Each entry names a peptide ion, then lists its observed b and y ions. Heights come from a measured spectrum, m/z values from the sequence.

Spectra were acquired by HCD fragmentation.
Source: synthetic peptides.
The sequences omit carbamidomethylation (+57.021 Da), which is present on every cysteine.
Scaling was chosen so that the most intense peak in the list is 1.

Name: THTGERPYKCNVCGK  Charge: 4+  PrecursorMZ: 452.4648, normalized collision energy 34
865.402	0.040 [y7]
784.869	0.060 [y13++]
737.307	0.230 [y6]
734.345	0.220 [y12++]
705.834	0.040 [y11++]
641.313	0.050 [y10++]
615.788	0.090 [b10++]
577.276	0.220 [y5]
569.268	0.090 [y14+++]
563.263	0.250 [y9++]
535.773	0.050 [b9++]
523.582	0.380 [y13+++]
489.899	0.080 [y12+++]
471.725	0.070 [b8++]
463.233	0.310 [y4]
433.205	0.100 [y7++]
397.183	0.060 [b4]
369.157	0.080 [y6++]
364.165	0.910 [y3]
341.667	0.040 [b6++]
340.162	0.070 [b3]
239.114	1.000 [b2]
204.134	0.380 [y2]
147.113	0.340 [y1]

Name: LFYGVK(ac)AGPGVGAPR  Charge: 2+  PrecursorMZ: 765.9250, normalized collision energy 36
1417.759	0.010 [y14]
1270.690	0.260 [y13]
1107.627	0.600 [y12]
1050.605	0.150 [y11]
951.537	0.860 [y10]
781.432	1.000 [y9]
710.394	0.940 [y8]
653.373	0.320 [y7]
556.320	0.040 [y6]
499.299	0.050 [y5]
481.245	0.080 [b4]
476.272	0.030 [y10++]
411.231	0.030 [b7++]
400.230	0.220 [y4]
343.209	0.040 [y3]
272.172	0.190 [y2]
261.160	0.280 [b2]
175.119	0.040 [y1]

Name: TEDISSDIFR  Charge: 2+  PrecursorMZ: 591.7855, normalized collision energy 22
1081.516	0.010 [y9]
952.473	0.980 [y8]
861.384	0.020 [b8]
837.446	0.240 [y7]
748.300	0.020 [b7]
724.362	1.000 [y6]
637.330	0.240 [y5]
550.298	0.070 [y4]
546.241	0.070 [b5]
541.262	0.020 [y9++]
476.740	0.020 [y8++]
459.209	0.230 [b4]
435.271	0.050 [y3]
346.124	0.530 [b3]
322.187	0.070 [y2]
231.098	0.580 [b2]
175.119	0.030 [y1]

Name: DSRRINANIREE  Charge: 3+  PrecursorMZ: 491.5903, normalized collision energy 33
845.411	0.250 [y7]
731.368	0.500 [y6]
660.331	0.875 [y5]
557.802	0.250 [y9++]
546.288	0.750 [y4]
520.783	0.500 [b9++]
464.241	1.000 [b8++]
433.204	0.250 [y3]
407.220	0.125 [b7++]
371.701	0.250 [b6++]
258.138	0.375 [b4++]
148.060	0.375 [y1]

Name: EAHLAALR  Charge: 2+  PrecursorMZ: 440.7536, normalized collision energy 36
751.457	0.010 [y7]
680.420	0.110 [y6]
593.304	0.020 [b6]
543.361	1.000 [y5]
522.267	0.020 [b5]
451.230	0.020 [b4]
430.277	0.970 [y4]
376.232	0.020 [y7++]
359.240	0.130 [y3]
340.714	0.290 [y6++]
338.146	0.300 [b3]
288.203	0.050 [y2]
272.184	0.020 [y5++]
175.119	0.430 [y1]

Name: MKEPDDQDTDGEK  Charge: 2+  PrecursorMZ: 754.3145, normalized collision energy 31
1376.581	0.020 [y12]
1361.516	0.010 [b12]
1248.486	0.250 [y11]
1175.452	0.030 [b10]
1119.444	1.000 [y10]
1022.391	0.060 [y9]
959.378	0.020 [b8]
907.364	0.100 [y8]
792.337	0.080 [y7]
716.292	0.040 [b6]
688.794	0.110 [y12++]
664.278	0.070 [y6]
624.747	0.010 [y11++]
601.265	0.020 [b5]
560.225	0.100 [y10++]
549.251	0.100 [y5]
448.204	0.040 [y4]
389.185	0.620 [b3]
333.177	0.130 [y3]
276.155	0.010 [y2]
260.143	0.320 [b2]
147.113	0.050 [y1]

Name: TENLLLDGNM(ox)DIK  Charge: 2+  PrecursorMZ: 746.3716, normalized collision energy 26
1261.646	0.140 [y11]
1232.546	0.010 [b11]
1147.603	0.120 [y10]
1034.519	0.620 [y9]
921.435	1.000 [y8]
808.351	0.620 [y7]
799.420	0.030 [b7]
693.324	0.310 [y6]
684.393	0.060 [b6]
636.302	0.030 [y5]
631.326	0.030 [y11++]
571.309	0.190 [b5]
522.259	0.030 [y4]
517.763	0.010 [y9++]
458.225	0.390 [b4]
375.224	0.030 [y3]
345.140	0.470 [b3]
260.197	0.040 [y2]
231.098	0.250 [b2]
147.113	0.070 [y1]

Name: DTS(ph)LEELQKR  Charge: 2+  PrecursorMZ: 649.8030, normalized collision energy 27
1082.524	0.080 [y8]
915.526	0.800 [y7]
802.442	1.000 [y6]
755.250	0.040 [b6]
673.399	0.760 [y5]
626.207	0.070 [b5]
544.357	0.360 [y4]
541.766	0.320 [y8++]
497.164	0.020 [b4]
458.267	0.450 [y7++]
431.272	0.290 [y3]
401.725	0.050 [y6++]
384.080	0.130 [b3]
337.203	0.020 [y5++]
303.214	0.170 [y2]
217.082	0.180 [b2]
175.119	0.250 [y1]

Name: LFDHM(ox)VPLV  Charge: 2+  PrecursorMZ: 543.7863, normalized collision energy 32
969.486	0.160 [b8]
856.402	0.070 [b7]
759.349	1.000 [b6]
660.281	0.390 [b5]
513.246	0.130 [b4]
485.247	0.090 [b8++]
428.705	0.210 [b7++]
380.178	0.120 [b6++]
330.644	0.050 [b5++]
328.223	0.240 [y3]
261.160	0.050 [b2]
231.170	0.080 [y2]
118.086	0.270 [y1]

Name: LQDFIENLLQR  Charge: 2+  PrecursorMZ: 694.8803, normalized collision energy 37
1275.669	0.030 [y10]
1147.611	1.000 [y9]
1032.584	0.450 [y8]
885.515	0.490 [y7]
772.431	0.700 [y6]
643.389	0.380 [y5]
617.329	0.020 [b5]
529.346	0.110 [y4]
504.245	0.050 [b4]
416.262	0.170 [y3]
357.177	0.480 [b3]
303.178	0.140 [y2]
242.150	0.400 [b2]
175.119	0.240 [y1]

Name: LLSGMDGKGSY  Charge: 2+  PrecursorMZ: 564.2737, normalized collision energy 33
1014.456	0.090 [y10]
946.466	0.010 [b10]
901.372	1.000 [y9]
814.340	0.230 [y8]
757.319	0.110 [y7]
626.278	0.290 [y6]
511.251	0.300 [y5]
507.732	0.010 [y10++]
454.230	0.120 [y4]
451.190	0.020 [y9++]
379.163	0.030 [y7++]
371.229	0.010 [b4]
314.207	0.060 [b3]
269.113	0.030 [y2]
227.175	0.490 [b2]
182.081	0.120 [y1]